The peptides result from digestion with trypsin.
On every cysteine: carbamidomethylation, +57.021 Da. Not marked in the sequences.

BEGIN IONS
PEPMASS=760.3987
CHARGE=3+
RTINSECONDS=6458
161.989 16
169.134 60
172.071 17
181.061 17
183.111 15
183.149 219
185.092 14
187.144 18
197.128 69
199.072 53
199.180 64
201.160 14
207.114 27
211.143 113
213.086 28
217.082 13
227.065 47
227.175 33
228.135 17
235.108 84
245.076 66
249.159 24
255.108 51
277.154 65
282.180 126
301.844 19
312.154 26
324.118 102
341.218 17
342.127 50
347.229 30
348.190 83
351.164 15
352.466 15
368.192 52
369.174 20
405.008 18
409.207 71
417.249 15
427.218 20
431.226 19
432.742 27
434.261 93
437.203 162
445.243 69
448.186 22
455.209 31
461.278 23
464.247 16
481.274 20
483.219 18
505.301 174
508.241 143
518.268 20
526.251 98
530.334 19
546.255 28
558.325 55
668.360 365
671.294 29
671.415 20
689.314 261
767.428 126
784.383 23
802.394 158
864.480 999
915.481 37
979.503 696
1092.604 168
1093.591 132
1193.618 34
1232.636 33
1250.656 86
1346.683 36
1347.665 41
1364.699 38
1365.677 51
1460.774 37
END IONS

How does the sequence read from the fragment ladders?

With a charge of 3+, the precursor at m/z 760.3987 amounts to 2278.174 Da as a neutral molecule.

y ions read from the C-terminal end; the starting point is water plus a proton (19.018):
y(n) 347.229: +328.211 = a gap of unknown composition
y(n) 434.261: +87.032 = S
y(n) 505.301: +71.040 = A
y(n) 668.360: +163.059 = Y
y(n) 767.428: +99.068 = V
y(n) 864.480: +97.052 = P
y(n) 979.503: +115.023 = D
y(n) 1092.604: +113.101 = L/I
y(n) 1250.656: +158.052 = a gap (could be A + S, or G + T, in either order)
y(n) 1364.699: +114.043 = N
Spacing between the final y ion and MH+: 914.48 = a gap of unknown composition

b ladder (N-terminus first), start = proton (1.007):
b2 245.076: +244.069 = a gap (could be D + E, or M(+15.99) + P, in either order)
b3 342.127: +97.051 = P
b4 455.209: +113.082 = L/I
b5 526.251: +71.042 = A
b6 689.314: +163.063 = Y
b7 802.394: +113.080 = L/I
b8 915.481: +113.087 = L/I

Reading, N- to C-terminus: [244.069 Da]PLAYLLN[158.052 Da]LDPVYAS[328.211 Da] (unresolved stretches are given as masses). Each L may be isoleucine.

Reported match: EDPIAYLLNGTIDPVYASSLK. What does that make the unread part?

244.069 Da is ED, whose residues add up to 244.070.
158.052 Da is GT, whose residues add up to 158.069.
328.211 Da is SLK, whose residues add up to 328.211.
The whole peptide comes to 2278.173 Da, against 2278.174 measured.

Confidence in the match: 99%
Fragment assignments: y3 = 347.229, y4 = 434.261, y5 = 505.301, y6 = 668.360, y7 = 767.428, y8 = 864.480, y8 2+ = 432.742, y9 = 979.503, y10 = 1092.604, y11 = 1193.618, y12 = 1250.656, y13 = 1364.699, b2 = 245.076, b3 = 342.127, b4 = 455.209, b5 = 526.251, b6 = 689.314, b7 = 802.394, b8 = 915.481, y12-H2O = 1232.636, y13-H2O = 1346.683, y13-NH3 = 1347.665, y14-NH3 = 1460.774, b2-H2O = 227.065, b3-H2O = 324.118, b4-H2O = 437.203, b5-H2O = 508.241, b6-H2O = 671.294, b7-H2O = 784.383, a2 = 217.082, a4 = 427.218, internal-PV-CO = 169.134, internal-NG = 172.071, internal-PI-CO = 183.149, internal-DP-CO = 185.092, internal-PV = 197.128, internal-LL-CO = 199.180, internal-AY-CO = 207.114, internal-PI = 211.143, internal-DP = 213.086, internal-LL = 227.175, internal-LN = 228.135, internal-AY = 235.108, internal-YL-CO = 249.159, internal-YL = 277.154, internal-PIA = 282.180, internal-DPV = 312.154, internal-LLN = 341.218, internal-IAY = 348.190, internal-PVYA = 431.226, internal-PIAY = 445.243, internal-IAYL = 461.278, internal-PIAYL = 558.325, internal-PIAYLL = 671.415